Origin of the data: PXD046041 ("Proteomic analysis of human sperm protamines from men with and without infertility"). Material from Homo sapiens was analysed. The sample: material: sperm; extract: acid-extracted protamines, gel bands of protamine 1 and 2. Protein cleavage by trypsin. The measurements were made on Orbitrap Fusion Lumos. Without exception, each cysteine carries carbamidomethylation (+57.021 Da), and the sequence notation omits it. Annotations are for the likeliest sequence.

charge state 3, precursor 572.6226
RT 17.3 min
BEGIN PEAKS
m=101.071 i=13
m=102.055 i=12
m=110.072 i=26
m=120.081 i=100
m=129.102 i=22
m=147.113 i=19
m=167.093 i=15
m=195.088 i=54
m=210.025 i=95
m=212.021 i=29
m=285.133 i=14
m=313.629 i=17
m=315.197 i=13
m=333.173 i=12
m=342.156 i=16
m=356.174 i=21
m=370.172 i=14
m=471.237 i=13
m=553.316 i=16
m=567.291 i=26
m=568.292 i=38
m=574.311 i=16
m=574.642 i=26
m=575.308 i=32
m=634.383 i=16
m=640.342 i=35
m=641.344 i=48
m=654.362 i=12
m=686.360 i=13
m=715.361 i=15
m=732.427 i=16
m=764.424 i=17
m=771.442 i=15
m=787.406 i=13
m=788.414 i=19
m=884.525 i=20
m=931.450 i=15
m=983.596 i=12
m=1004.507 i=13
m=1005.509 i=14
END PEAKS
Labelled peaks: 101.071 imm Q, 102.055 imm E, 110.072 imm H, 120.081 imm F, 129.102 y1-18, 147.113 y1, 167.093 y3^2+, 333.173 y3, 567.291 y5, 640.342 b6, 787.406 b7
Leading candidate: GRLPSEFSQFPHGQ(+0.98)K
Certainty: tentative
Neutral mass: 1714.846 Da